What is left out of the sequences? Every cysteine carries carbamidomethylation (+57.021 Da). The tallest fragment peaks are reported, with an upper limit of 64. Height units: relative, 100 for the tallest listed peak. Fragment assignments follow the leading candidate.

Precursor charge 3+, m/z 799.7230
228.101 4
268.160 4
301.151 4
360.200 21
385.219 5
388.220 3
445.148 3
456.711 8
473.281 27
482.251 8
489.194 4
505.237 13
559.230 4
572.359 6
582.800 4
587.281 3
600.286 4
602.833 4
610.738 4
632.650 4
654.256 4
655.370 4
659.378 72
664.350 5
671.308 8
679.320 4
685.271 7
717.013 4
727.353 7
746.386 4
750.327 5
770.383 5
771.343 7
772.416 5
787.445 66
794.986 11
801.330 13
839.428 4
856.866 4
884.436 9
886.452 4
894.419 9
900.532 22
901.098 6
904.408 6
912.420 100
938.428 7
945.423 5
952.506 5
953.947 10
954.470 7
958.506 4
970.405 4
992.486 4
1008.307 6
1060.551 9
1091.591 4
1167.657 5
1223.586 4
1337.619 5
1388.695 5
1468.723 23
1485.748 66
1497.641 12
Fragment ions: {"y3": 360.200, "y4": 473.281, "y5": 572.359, "y6": 659.378, "y7": 787.445, "y8": 900.532, "y9": 1060.551, "y12": 1388.695, "y13": 1485.748, "b8": 912.420, "b8^2": 456.711, "b9^2": 505.237, "b11": 1223.586, "b12": 1337.619, "b13": 1497.641, "y7-H2O^2": 385.219, "y13-NH3": 1468.723, "b8-H2O": 894.419, "b16-H2O^2": 904.408, "b17-H2O^2": 953.947}
Plausible peptides: {"THSNPDFLPVDNCLQSVLGQR": "99%"}
Modified residues: only the fixed ones | Bond coverage: 10 of 20 | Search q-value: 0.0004 | Protein: Striatin-interacting protein 1 (Strip1, Q8C079) | Precursor neutral mass: 2396.147 Da | Order taken from the database: T1-L8, V10-D11, G19-R21

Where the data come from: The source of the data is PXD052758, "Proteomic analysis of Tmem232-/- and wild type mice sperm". Sample origin: Mus musculus. Recorded for this sample: material: sperm from caudal epididymis; time: 8 weeks old; multiplexed genotypes: Tmem232 knockout and wild type. Digestion protease: trypsin. Source instrument: timsTOF Pro. Multiply charged fragments may be listed at their singly charged m/z, since the data were charge-deconvoluted.